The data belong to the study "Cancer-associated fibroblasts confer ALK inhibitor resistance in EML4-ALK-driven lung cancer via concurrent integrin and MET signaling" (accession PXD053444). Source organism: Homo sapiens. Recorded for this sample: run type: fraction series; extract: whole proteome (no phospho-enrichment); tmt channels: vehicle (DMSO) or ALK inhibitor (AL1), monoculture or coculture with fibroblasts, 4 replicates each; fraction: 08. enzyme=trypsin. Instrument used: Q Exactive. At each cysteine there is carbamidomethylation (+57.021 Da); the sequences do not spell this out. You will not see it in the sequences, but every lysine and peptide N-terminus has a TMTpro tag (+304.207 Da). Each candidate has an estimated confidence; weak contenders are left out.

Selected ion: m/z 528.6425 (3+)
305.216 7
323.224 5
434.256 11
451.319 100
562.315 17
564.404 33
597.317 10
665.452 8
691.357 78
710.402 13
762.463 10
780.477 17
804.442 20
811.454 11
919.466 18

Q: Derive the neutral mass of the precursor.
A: It is 1582.906 Da, since (m/z − 1.00728) × 3 gives that value.

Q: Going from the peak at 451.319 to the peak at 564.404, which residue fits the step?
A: A gap of 113.085 fits leucine or isoleucine (L/I), residue mass 113.084.

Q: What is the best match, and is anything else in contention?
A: EQELDTLK
Match probability: 99%
Close rivals: n/a

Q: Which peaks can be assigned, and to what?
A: y1 (451.319); b3 (691.357); y2 (564.404); b4 (804.442); b5 (919.466); b2 (562.315); y4 (780.477); b1 (434.256); y4-H2O (762.463); y3 (665.452); tag ion (305.216)

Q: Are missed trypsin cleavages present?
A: No site was missed.

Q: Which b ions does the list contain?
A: b1, b2, b3, b4 and b5.

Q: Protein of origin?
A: DNA topoisomerase 2-alpha (TOP2A, P11388), residues 1152 to 1159.